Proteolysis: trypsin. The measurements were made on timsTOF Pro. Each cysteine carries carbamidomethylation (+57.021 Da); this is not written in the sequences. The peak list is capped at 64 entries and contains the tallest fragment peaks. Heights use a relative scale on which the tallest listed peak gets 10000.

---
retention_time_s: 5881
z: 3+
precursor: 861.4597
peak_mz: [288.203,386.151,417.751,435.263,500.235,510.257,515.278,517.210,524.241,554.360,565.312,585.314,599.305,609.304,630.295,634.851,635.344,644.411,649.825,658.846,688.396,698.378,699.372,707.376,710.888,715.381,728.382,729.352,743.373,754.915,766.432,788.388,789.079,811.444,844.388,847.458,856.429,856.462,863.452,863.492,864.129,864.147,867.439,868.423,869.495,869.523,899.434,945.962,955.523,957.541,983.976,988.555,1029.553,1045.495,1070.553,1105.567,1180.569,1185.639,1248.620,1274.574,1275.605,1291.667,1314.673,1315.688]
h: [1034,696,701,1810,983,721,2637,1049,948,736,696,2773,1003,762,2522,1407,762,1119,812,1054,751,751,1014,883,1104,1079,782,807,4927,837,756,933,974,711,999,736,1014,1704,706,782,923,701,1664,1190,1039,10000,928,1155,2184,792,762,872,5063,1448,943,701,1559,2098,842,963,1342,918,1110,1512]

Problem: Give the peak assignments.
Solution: y(2) = 288.203 | internal-CPQ = 386.151 | y(8)++ = 435.263 | y(9)++ = 515.278 | b(5) = 517.210 | b(6) = 630.295 | y(6) = 644.411 | y(13)-H2O++ = 698.378 | y(13)++ = 707.376 | a(7) = 715.381 | b(7) = 743.373 | b(8) = 856.462 | y(8) = 869.523 | b(9) = 955.523 | y(9) = 1029.553 | b(10) = 1070.553 | y(11) = 1185.639 | y(12) = 1314.673

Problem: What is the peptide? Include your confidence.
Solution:
#1 LCDGAIILVDVVEGVCPQTLAALR (near certain, 99%)